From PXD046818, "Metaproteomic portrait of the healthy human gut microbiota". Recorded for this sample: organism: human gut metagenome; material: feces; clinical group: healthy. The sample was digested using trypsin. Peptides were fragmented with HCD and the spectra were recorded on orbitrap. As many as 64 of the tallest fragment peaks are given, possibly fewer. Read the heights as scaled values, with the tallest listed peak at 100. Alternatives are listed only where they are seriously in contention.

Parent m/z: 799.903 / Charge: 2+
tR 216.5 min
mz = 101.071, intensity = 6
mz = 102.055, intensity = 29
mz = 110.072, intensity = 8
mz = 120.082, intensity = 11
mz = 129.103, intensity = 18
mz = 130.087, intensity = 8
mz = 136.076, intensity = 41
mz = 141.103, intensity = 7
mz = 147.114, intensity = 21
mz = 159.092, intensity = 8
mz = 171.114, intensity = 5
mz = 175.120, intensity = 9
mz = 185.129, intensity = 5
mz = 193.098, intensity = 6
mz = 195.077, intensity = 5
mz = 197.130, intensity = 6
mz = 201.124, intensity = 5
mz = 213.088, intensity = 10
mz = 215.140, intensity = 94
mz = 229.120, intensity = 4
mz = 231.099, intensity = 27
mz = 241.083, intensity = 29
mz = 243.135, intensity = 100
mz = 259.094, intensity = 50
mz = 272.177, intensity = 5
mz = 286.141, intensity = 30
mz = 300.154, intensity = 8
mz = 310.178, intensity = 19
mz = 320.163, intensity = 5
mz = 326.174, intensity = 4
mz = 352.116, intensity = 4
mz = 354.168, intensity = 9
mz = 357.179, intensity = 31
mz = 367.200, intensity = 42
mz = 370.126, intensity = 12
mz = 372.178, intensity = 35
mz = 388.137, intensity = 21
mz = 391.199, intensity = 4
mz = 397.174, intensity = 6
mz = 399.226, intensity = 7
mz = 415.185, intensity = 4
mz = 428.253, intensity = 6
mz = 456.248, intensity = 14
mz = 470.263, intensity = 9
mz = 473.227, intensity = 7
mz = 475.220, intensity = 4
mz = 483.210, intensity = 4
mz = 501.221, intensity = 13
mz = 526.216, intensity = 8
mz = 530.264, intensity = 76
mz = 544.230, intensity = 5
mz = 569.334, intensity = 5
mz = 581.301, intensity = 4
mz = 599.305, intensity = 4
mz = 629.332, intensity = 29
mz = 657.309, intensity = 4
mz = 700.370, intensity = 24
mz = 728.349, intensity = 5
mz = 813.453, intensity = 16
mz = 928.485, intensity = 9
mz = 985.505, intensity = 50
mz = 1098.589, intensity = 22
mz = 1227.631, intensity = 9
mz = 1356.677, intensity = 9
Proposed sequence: IEEELGDLAVYGYK
Assignment confidence: confident, 99%
Mods: none; Elemental formula: C73H111N15O25; Cleavages seen: 12 of 13; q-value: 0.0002; Observed mass: 1597.791 Da; Residues whose order the peaks leave open: I1-E2
Marked peaks:
mz = 101.071, intensity = 6, assignment = ?
mz = 102.055, intensity = 29, assignment = E immonium
mz = 110.072, intensity = 8, assignment = ?
mz = 120.082, intensity = 11, assignment = ?
mz = 129.103, intensity = 18, assignment = y1-H2O
mz = 130.087, intensity = 8, assignment = y1-NH3
mz = 136.076, intensity = 41, assignment = Y immonium
mz = 141.103, intensity = 7, assignment = ?
mz = 147.114, intensity = 21, assignment = y1
mz = 159.092, intensity = 8, assignment = ?
mz = 171.114, intensity = 5, assignment = int LG
mz = 175.120, intensity = 9, assignment = ?
mz = 185.129, intensity = 5, assignment = int LA
mz = 193.098, intensity = 6, assignment = ?
mz = 195.077, intensity = 5, assignment = ?
mz = 197.130, intensity = 6, assignment = ?
mz = 201.124, intensity = 5, assignment = int DL-CO
mz = 213.088, intensity = 10, assignment = ?
mz = 215.140, intensity = 94, assignment = a2
mz = 229.120, intensity = 4, assignment = int DL
mz = 231.099, intensity = 27, assignment = int EE-CO
mz = 241.083, intensity = 29, assignment = int EE-H2O
mz = 243.135, intensity = 100, assignment = b2
mz = 259.094, intensity = 50, assignment = int EE
mz = 272.177, intensity = 5, assignment = ?
mz = 286.141, intensity = 30, assignment = int LGD
mz = 300.154, intensity = 8, assignment = ?
mz = 310.178, intensity = 19, assignment = y2
mz = 320.163, intensity = 5, assignment = int VYG
mz = 326.174, intensity = 4, assignment = ?
mz = 352.116, intensity = 4, assignment = ?
mz = 354.168, intensity = 9, assignment = b3-H2O
mz = 357.179, intensity = 31, assignment = int GDLA
mz = 367.200, intensity = 42, assignment = y3
mz = 370.126, intensity = 12, assignment = int EEE-H2O
mz = 372.178, intensity = 35, assignment = b3
mz = 388.137, intensity = 21, assignment = int EEE
mz = 391.199, intensity = 4, assignment = int AVYG
mz = 397.174, intensity = 6, assignment = ?
mz = 399.226, intensity = 7, assignment = int LGDL
mz = 415.185, intensity = 4, assignment = int ELGD
mz = 428.253, intensity = 6, assignment = ?
mz = 456.248, intensity = 14, assignment = ?
mz = 470.263, intensity = 9, assignment = ?
mz = 473.227, intensity = 7, assignment = a4
mz = 475.220, intensity = 4, assignment = ?
mz = 483.210, intensity = 4, assignment = b4-H2O
mz = 501.221, intensity = 13, assignment = b4
mz = 526.216, intensity = 8, assignment = ?
mz = 530.264, intensity = 76, assignment = y4
mz = 544.230, intensity = 5, assignment = ?
mz = 569.334, intensity = 5, assignment = ?
mz = 581.301, intensity = 4, assignment = ?
mz = 599.305, intensity = 4, assignment = ?
mz = 629.332, intensity = 29, assignment = y5
mz = 657.309, intensity = 4, assignment = ?
mz = 700.370, intensity = 24, assignment = y6
mz = 728.349, intensity = 5, assignment = ?
mz = 813.453, intensity = 16, assignment = y7
mz = 928.485, intensity = 9, assignment = y8
mz = 985.505, intensity = 50, assignment = y9
mz = 1098.589, intensity = 22, assignment = y10
mz = 1227.631, intensity = 9, assignment = y11
mz = 1356.677, intensity = 9, assignment = y12